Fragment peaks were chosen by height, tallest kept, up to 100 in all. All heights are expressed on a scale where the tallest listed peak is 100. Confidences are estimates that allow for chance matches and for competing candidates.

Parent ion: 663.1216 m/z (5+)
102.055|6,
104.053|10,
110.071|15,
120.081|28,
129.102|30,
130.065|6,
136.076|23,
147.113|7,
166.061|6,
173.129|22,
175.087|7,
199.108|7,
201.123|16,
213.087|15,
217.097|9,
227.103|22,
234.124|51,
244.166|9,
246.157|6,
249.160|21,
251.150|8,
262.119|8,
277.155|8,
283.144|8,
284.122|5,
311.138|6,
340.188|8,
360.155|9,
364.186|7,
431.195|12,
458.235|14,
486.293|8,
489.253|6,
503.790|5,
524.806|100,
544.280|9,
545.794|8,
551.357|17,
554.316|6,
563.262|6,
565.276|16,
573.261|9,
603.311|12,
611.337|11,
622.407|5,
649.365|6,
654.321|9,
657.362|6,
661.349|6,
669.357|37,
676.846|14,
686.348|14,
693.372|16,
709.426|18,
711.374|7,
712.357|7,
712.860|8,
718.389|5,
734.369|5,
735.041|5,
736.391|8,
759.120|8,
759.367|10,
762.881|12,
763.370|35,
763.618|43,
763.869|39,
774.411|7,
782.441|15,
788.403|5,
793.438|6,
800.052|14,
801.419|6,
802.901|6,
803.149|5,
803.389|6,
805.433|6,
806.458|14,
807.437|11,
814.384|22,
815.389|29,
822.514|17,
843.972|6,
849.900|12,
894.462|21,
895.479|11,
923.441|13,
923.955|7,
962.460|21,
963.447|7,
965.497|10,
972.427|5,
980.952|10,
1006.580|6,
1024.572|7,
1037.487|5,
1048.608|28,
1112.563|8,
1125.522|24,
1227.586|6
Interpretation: NFPADHKWNKLDFACGDMNTSIIKTTMGR
Posterior probability: 99%
Modifications: none; Chemical formula: C144H223N41O43S3; Precursor error: +0.9 ppm; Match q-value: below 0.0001; Protein: Glycosyl hydrolase family 109 protein 1 (Amuc_0017, B2UL75); Protein positions: 305-333; Species: Akkermansia muciniphila; Precursor neutral mass: 3310.572 Da; Order not shown by the fragments: N1-F2, P3-K10, D17-M18, S21-I22, T25-R29
Interpreted peaks: 104.053 Imm-M | 110.071 Imm-H | 120.081 Imm-F | 234.124 a2 | 262.119 b2 | 283.144 y5^2 | 431.195 int FPAD | 503.790 y9^2 | 545.794 y10-NH3^2 | 554.316 y10^2 | 565.276 y5 | 611.337 y11^2 | 693.372 y6 | 734.369 y13^2 | 762.881 y14^2 | 806.458 y7 | 814.384 y15^2 | 849.900 y16^2 | 923.441 y17^2 | 972.427 y18-NH3^2 | 980.952 y18^2 | 1006.580 y9 | 1037.487 y19^2

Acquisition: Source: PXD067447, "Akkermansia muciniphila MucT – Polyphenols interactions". Organism(s): Akkermansia muciniphila ATCC BAA-835. The sample: strain: MucT (ATCC BAA-835); material: cells; medium: basal medium; treatment: vehicle control; time: 21 h. Protease: trypsin. The peptide ions were fragmented by HCD; the mass spectrometer was Orbitrap Exploris 480.